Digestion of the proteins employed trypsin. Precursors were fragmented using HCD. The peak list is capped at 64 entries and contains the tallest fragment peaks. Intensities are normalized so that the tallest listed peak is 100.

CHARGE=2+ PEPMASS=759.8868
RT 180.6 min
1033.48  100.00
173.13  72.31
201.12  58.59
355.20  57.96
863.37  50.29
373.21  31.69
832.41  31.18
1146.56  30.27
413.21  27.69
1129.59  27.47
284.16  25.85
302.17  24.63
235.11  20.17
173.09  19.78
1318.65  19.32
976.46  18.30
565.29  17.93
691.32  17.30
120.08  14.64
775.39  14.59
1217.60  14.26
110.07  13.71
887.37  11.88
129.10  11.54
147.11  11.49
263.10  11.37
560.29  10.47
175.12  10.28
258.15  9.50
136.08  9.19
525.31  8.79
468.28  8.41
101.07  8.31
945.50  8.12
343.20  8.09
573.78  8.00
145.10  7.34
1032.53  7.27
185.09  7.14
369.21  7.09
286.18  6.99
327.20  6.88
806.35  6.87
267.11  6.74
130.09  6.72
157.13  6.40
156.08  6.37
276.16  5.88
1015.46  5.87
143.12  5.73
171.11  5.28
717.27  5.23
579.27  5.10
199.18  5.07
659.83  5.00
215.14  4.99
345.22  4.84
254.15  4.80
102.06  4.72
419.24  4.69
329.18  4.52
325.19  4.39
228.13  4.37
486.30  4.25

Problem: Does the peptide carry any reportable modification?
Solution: No, none.

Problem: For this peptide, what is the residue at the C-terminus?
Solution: Lysine, written K.

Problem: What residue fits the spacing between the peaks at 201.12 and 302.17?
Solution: Observed difference: 101.05. Matching residue: threonine (T). Residue mass: 101.05.

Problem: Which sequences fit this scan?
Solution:
  TVTAIGIGDMFHEK, almost certain

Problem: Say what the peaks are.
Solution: 1033.48 -> y_9 | 173.13 -> a_2 | 201.12 -> b_2 | 355.20 -> b_4-H2O | 863.37 -> y_7 | 373.21 -> b_4 | 1146.56 -> y_10 | 413.21 -> y_3 | 284.16 -> b_3-H2O | 302.17 -> b_3 | 173.09 -> int TA | 1318.65 -> y_12 | 976.46 -> y_8 | 691.32 -> y_5 | 120.08 -> Imm-F | 1217.60 -> y_11 | 110.07 -> Imm-H | 129.10 -> y_1-H2O | 147.11 -> y_1 | 258.15 -> y_2-H2O | 525.31 -> b_6-H2O | 468.28 -> b_5-H2O | 343.20 -> int TAIG | 573.78 -> y_10²⁺ | 145.10 -> int TA-CO | 286.18 -> int TAI | 806.35 -> y_6 | 267.11 -> int HE | 130.09 -> y_1-NH3 | 276.16 -> y_2 | 1015.46 -> y_9-H2O | 143.12 -> int IG-CO | 171.11 -> int IG | 659.83 -> y_12²⁺ | 345.22 -> a_4 | 102.06 -> Imm-E | 228.13 -> int GIG | 486.30 -> b_5

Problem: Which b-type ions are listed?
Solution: b2, b3, b4 and b5.